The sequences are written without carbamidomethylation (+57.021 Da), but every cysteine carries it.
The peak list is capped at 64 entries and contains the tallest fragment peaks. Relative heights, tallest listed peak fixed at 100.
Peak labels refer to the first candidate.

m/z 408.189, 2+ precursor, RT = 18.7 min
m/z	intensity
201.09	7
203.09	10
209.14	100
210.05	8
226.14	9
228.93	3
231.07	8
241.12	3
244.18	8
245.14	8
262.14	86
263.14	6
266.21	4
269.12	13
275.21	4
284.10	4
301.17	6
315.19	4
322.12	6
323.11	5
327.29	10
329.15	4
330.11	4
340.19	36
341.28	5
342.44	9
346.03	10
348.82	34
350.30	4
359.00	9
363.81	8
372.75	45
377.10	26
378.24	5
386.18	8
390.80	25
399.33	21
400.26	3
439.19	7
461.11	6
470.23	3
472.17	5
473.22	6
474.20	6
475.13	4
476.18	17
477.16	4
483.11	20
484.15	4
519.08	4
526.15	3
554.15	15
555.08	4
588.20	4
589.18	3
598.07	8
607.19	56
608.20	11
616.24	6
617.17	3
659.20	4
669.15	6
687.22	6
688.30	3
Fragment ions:
- y2, 262.14
- y3, 377.10
- y4, 476.18
- y5, 607.19
- y6^2+, 372.75
- b2, 209.14
- b3, 340.19
- b4, 439.19
- b5, 554.15
- b6, 669.15
- y2-H2O, 244.18
- y6-H2O^2+, 363.81
- b3-H2O, 322.12
- p-H2O^2+, 399.33
- y3 isotope, 378.24
- y4 isotope, 477.16
- b5 isotope, 555.08
- y5 isotope, 608.20
Peptide: AHMVDDK
Estimated probability: 0.99
Chemical formula: C33H54N10O12S
Matched intensity: 59%
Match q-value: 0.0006
Source protein: DNA-directed RNA polymerase subunit beta (rpoB, P37870)
Position in protein: 1041-1047
Species: Bacillus subtilis
Order not shown by the fragments: none

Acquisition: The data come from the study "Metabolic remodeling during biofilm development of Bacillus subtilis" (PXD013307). This one is from Bacillus subtilis subsp. subtilis NCIB 3610 = ATCC 6051 = DSM 10. Sample conditions: strain: NCIB 3610; material: pellicle biofilm cells; time: 28 h. The enzyme used for digestion was trypsin. Fragmentation technique: HCD. Fragment m/z values are accurate only to about 0.5.